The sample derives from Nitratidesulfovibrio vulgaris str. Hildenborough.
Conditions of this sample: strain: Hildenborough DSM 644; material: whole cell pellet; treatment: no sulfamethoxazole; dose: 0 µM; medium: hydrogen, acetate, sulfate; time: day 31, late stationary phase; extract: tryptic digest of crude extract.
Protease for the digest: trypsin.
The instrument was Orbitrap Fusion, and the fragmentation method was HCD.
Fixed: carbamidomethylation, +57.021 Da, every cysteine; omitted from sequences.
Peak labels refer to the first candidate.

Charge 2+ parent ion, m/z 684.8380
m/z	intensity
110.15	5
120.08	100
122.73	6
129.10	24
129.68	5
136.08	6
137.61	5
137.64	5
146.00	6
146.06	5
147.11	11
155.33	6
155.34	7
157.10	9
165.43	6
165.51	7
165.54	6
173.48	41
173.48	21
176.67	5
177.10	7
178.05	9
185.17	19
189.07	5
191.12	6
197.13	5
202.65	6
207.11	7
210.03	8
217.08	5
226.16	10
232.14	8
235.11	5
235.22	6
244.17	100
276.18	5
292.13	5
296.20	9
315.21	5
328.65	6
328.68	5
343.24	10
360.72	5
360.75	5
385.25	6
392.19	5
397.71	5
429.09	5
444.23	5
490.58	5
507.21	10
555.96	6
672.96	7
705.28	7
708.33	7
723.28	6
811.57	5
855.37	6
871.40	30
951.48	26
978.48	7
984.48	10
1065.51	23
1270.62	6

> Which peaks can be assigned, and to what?
F immonium at 120.08, a(2) at 129.10, Y immonium at 136.08, y(1) at 147.11, b(2) at 157.10, y(2)-H2O at 226.16, y(2) at 244.17, internal-GFS at 292.13, y(3) at 343.24, internal-DYL at 392.19, internal-DDYL at 507.21, y(8) at 978.48, y(9) at 1065.51

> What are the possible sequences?
VGFSEDDYLVPK
How sure: firm

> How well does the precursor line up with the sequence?
The calculated m/z equals 684.8377; accordingly, the error equals +0.4 ppm.

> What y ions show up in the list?
y1, y2, y3, y8 and y9.